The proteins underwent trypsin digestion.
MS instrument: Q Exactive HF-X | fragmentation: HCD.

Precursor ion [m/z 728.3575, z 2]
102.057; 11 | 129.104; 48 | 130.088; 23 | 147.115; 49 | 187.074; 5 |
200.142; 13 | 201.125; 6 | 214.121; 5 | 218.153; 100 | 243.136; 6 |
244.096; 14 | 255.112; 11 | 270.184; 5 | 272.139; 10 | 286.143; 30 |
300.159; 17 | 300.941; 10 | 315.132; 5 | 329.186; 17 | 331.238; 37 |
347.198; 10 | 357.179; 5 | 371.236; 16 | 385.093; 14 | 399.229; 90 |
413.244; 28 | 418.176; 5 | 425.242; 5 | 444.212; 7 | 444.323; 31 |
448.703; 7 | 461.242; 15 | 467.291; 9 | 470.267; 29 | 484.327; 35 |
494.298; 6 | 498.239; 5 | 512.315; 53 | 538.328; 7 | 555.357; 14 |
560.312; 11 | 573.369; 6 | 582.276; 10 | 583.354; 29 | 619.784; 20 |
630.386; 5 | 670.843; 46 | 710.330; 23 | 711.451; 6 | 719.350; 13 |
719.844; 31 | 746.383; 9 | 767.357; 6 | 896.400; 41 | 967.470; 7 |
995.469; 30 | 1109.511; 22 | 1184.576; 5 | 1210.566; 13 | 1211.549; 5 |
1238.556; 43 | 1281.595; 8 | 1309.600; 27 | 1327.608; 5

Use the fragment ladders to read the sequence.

Converting the precursor at m/z 728.3575 (2+) to neutral mass gives 1454.700 Da.

We read the y series from the C-terminus, starting from water plus a proton (19.018):
y1 147.115: +128.097 = K
y2 218.153: +71.038 = A
y3 347.198: +129.045 = E
y4 461.242: +114.044 = N
y5 560.312: +99.070 = V
y 746.383: +186.071 = a gap that fits W, or A + D, or E + G (order open)
y 1184.576: +438.193 = residues left unassigned
From the final y ion to the whole peptide (MH+): 271.13 = a gap that fits D + R (order open)

b ladder from the N-terminus, baseline proton = 1.007:
b2 272.139: +271.132 = a gap that fits D + R (order open)
b4 582.276: +310.137 = a gap that fits F + Y (order open)
b5 710.330: +128.054 = Q
b6 767.357: +57.027 = G
b7 896.400: +129.043 = E
b8 995.469: +99.069 = V
b9 1109.511: +114.042 = N
b10 1238.556: +129.045 = E
b11 1309.600: +71.044 = A
MH+ - H2O - last b ion: 128.10 = K

Reading, N- to C-terminus: [gap 271.132][gap 310.137]QGEVNEAK (unresolved stretches are given as masses).

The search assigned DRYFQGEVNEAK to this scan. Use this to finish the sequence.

DR weighs 271.128, for the gap of 271.132.
YF weighs 310.132, for the gap of 310.137.
The peptide's calculated mass is 1454.679 Da.

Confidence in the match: firm, 99%
Labelled peaks: 147.12 y1, 218.15 y2, 347.20 y3, 461.24 y4, 560.31 y5, 746.38 y7, 1184.58 y10, 670.84 y11^2, 272.14 b2, 582.28 b4, 710.33 b5, 767.36 b6, 896.40 b7, 448.70 b7^2, 995.47 b8, 498.24 b8^2, 1109.51 b9, 1238.56 b10, 619.78 b10^2, 1309.60 b11, 129.10 y1-H2O, 130.09 y1-NH3, 200.14 y2-H2O, 201.13 y2-NH3, 329.19 y3-H2O, 444.21 y4-NH3, 255.11 b2-NH3, 418.18 b3-NH3, 967.47 a8, 1210.57 a10, 1281.60 a11, 719.35 precursor-H2O^2, 719.84 precursor-NH3^2, 187.07 internal GE, 214.12 internal VN, 244.10 internal NE, 286.14 internal GEV, 315.13 internal QGE, 102.06 E immonium